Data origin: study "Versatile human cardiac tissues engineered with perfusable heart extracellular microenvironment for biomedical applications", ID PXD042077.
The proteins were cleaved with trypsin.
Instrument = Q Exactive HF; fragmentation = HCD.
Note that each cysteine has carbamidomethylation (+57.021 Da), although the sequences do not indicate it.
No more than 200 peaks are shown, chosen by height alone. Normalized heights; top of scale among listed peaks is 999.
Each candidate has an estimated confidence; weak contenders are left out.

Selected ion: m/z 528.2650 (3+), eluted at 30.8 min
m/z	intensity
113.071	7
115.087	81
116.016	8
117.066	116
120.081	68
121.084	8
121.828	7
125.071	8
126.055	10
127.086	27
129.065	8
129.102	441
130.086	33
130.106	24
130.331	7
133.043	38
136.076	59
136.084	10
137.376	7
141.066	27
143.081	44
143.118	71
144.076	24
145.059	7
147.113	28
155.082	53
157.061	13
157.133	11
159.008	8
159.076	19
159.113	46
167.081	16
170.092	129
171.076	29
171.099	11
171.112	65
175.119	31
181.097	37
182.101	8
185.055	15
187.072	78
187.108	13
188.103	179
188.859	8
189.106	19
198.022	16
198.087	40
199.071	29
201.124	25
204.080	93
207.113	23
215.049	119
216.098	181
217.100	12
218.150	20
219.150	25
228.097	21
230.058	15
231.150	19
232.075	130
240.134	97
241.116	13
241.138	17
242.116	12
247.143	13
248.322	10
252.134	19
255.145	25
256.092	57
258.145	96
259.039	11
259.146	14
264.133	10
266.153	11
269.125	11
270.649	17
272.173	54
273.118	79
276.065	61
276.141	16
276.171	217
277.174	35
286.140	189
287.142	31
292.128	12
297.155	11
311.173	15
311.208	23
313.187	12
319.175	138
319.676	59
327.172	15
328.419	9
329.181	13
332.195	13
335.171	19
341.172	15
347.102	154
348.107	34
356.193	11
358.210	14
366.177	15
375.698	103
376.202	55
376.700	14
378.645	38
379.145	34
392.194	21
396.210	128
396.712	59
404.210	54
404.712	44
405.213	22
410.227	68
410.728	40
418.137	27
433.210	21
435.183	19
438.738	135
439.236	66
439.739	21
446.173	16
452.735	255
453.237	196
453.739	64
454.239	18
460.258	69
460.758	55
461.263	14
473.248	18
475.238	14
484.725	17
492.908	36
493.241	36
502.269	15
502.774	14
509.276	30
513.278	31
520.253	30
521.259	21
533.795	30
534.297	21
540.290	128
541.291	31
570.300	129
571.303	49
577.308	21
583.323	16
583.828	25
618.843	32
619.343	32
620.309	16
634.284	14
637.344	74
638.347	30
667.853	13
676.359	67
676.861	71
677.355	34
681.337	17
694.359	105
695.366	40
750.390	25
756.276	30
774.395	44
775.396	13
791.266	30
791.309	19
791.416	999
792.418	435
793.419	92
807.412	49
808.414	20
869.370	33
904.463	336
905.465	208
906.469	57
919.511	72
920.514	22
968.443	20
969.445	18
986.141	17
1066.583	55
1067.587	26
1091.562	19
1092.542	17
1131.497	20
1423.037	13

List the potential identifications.
ACDAVFKPGPPGNPR
Conf.: confident

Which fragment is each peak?
791.416 (y8); 792.418 (y8 iso1); 286.140 (int. DAV); 347.102 (b3); 319.175 (y6^2); 232.075 (b2); 396.210 (y8^2); 540.290 (y5); 694.359 (y7); 204.080 (a2); 793.419 (y8 iso2); 637.344 (y6); 919.511 (y9); 676.861 (y13^2 iso1); 460.258 (y9^2); 120.081 (Imm-F); 676.359 (y13^2); 396.712 (y8^2 iso1); 319.676 (y6^2 iso1); 1066.583 (y10); 460.758 (y9^2 iso1); 272.173 (y2); 774.395 (y8-NH3); 695.366 (y7 iso1); 133.043 (Imm-C(cam)); 348.107 (b3 iso1); 619.343 (y12^2 iso1); 618.843 (y12^2); 541.291 (y5 iso1); 287.142 (int. DAV iso1); 175.119 (y1); 638.347 (y6 iso1); 533.795 (y10^2); 520.253 (int. PGPPGN); 418.137 (b4); 1067.587 (y10 iso1); 255.145 (y2-NH3); 920.514 (y9 iso1); 521.259 (int. PGPPGN iso1); 433.210 (int. DAVF); 534.297 (y10^2 iso1); 252.134 (int. PGP); 270.649 (y5^2); 446.173 (int. CDAV); 620.309 (y6-NH3); 583.323 (y11^2); 366.177 (int. PPGN); 461.263 (y9^2 iso2); 775.396 (y8-NH3 iso1); 667.853 (y13-NH3^2); 269.125 (int. PGN); 121.084 (Imm-F iso1)

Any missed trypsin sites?
It has none.

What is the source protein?
Titin (A0A480SN35), residues 16524 to 16538 (shared; other genes: 19).

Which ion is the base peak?
What appears at m/z 791.416 is y8, namely the last 8 residues (PGPPGNPR), charge 1+.